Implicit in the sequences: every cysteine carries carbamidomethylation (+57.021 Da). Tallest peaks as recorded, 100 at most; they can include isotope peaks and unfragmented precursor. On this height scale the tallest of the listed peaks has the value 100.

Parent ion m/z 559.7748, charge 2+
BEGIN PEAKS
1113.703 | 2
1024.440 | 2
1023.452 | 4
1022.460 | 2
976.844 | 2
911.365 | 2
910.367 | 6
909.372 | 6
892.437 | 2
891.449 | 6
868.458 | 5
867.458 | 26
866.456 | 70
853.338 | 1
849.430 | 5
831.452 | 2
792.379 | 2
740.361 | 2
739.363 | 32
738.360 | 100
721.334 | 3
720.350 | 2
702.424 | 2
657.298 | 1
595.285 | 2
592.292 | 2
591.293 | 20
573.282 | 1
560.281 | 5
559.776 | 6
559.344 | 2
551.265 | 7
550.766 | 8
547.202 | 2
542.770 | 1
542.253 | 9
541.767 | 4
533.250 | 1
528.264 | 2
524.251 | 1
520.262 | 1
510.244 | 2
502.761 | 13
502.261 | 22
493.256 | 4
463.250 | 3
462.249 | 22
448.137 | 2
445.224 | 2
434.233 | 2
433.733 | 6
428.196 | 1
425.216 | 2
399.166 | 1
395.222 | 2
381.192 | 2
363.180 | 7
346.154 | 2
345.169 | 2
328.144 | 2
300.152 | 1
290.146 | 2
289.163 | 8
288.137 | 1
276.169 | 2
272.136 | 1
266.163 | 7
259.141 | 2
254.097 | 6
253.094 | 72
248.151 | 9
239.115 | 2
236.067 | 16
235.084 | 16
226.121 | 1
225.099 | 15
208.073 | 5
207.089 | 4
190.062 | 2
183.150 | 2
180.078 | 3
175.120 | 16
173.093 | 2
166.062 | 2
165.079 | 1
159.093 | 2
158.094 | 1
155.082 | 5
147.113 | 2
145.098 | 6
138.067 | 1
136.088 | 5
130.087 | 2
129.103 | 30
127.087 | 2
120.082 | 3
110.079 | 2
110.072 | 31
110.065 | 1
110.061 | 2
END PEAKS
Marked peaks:
175.120 → y1 +R
276.169 → y2 +T
462.249 → y3 +W
591.293 → y4 +E
738.360 → y5 +F
866.456 → y6 +K
433.733 → y6++
502.261 → y7++ +H
253.094 → b2 +DH
381.192 → b3 +K
528.264 → b4 +F
657.298 → b5 +E
158.094 → y1-NH3
259.141 → y2-NH3
445.224 → y3-NH3
573.282 → y4-H2O
720.350 → y5-H2O
721.334 → y5-NH3
849.430 → y6-NH3
425.216 → y6-NH3++
493.256 → y7-H2O++
235.084 → b2-H2O
363.180 → b3-H2O
510.244 → b4-H2O
225.099 → a2
550.766 → p-H2O++
559.776 → p++
266.163 → HK internal
288.137 → WT internal
110.072 → Imm-H
120.082 → Imm-F
159.093 → Imm-W
254.097 → b2 M+1
434.233 → y6++ M+1
463.250 → y3 M+1
502.761 → y7++ M+1
551.265 → p-H2O++ M+1
560.281 → p++ M+1
592.292 → y4 M+1
739.363 → y5 M+1
740.361 → y5 M+2
867.458 → y6 M+1
868.458 → y6 M+2
Proposed peptide: DHKFEWTR
Confidence in the match: 99%
Alternatives: none in contention
PTMs: none; Theoretical neutral mass: 1117.5305 Da; Mass error: +4.1 ppm; Explained intensity: 74%; Bond coverage: 7 of 7; From protein: Small RNA 2'-O-methyltransferase (HENMT1, Q5T8I9); Location: 180-187; Organism: Homo sapiens

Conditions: The sample under study is from Homo sapiens. Fragmentation used: HCD.